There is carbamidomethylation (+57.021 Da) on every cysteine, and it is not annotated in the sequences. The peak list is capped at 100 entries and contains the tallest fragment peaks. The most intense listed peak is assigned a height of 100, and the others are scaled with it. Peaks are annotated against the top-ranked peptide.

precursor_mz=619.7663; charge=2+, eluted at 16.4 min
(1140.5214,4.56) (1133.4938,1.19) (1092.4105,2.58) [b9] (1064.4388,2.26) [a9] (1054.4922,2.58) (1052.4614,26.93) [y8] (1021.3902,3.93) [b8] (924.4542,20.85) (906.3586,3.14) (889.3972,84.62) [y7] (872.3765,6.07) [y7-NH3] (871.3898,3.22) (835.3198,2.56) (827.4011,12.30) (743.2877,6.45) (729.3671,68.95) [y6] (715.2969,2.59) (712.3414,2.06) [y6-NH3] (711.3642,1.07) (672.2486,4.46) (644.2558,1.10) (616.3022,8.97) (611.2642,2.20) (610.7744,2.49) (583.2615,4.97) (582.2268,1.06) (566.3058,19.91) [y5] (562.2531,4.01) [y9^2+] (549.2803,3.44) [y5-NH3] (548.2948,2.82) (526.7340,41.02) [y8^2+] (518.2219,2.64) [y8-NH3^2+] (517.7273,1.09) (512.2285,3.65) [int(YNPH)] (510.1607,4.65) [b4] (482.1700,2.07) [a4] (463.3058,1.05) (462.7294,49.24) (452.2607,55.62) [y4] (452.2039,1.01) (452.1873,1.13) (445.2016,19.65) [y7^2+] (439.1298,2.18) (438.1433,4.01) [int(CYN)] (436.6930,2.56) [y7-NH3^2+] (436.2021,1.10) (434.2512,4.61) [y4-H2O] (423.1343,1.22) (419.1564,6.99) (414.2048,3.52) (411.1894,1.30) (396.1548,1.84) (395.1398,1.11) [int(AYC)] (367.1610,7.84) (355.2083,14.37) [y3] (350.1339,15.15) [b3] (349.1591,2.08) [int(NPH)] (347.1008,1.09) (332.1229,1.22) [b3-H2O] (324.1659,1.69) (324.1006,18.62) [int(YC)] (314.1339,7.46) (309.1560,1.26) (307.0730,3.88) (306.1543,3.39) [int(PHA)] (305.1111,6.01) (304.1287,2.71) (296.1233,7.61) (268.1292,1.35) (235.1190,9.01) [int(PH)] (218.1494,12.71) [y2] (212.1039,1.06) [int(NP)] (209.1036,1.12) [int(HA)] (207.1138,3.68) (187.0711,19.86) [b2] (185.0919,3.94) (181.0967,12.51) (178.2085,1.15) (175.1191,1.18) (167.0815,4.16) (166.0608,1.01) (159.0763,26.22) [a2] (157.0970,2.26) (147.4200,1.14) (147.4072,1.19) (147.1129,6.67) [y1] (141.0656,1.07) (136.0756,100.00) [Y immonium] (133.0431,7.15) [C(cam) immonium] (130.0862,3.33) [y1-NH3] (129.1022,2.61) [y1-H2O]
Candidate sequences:
* DAYCYNPHAK - confident
Chemical formula: C54H75N15O17S | Calculated monoisotopic mass: 1237.5186 Da | Mass error: -0.5 ppm | Matched intensity: 72% | Cleavages seen: 9 of 9 | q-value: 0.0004 | Measured neutral mass: 1237.518 Da | Specificity: one end was not made by the enzyme

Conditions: Fragmentation by HCD; spectra measured on Orbitrap Fusion ETD. The peptides are synthetic standards.